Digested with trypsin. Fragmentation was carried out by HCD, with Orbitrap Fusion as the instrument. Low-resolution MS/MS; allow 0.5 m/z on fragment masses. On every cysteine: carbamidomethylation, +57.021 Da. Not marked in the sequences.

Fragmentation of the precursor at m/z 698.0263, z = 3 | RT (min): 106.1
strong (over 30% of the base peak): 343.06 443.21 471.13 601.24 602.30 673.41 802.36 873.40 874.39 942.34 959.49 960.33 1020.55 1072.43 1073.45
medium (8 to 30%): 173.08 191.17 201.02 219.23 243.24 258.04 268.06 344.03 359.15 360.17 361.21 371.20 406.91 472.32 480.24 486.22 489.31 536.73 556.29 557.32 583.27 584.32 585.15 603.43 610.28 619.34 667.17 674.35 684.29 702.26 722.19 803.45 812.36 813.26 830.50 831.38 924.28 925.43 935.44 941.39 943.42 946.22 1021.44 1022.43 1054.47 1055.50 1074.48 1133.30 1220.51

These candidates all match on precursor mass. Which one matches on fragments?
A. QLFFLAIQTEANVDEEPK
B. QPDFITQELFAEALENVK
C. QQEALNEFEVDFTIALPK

Option B. Matched fragment ions of the b and y series: 4 for A, 13 for B and 3 for C.

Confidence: 99%
Explained peaks: {"360.17": "y3", "489.31": "y4", "536.73": "b9++", "583.27": "b5-H2O", "584.32": "y5-H2O", "601.24": "b5", "602.30": "y5", "603.43": "y5 iso1", "610.28": "b10++", "673.41": "y6", "684.29": "b6-H2O", "702.26": "b6", "802.36": "y7", "803.45": "y7 iso1", "812.36": "b7-H2O", "830.50": "b7", "873.40": "y8", "874.39": "y8 iso1", "941.39": "b8-H2O", "942.34": "b8-NH3", "943.42": "b8-NH3 iso1", "959.49": "b8", "960.33": "b8 iso1", "1020.55": "y9", "1021.44": "y9 iso1", "1054.47": "b9-H2O", "1072.43": "b9"}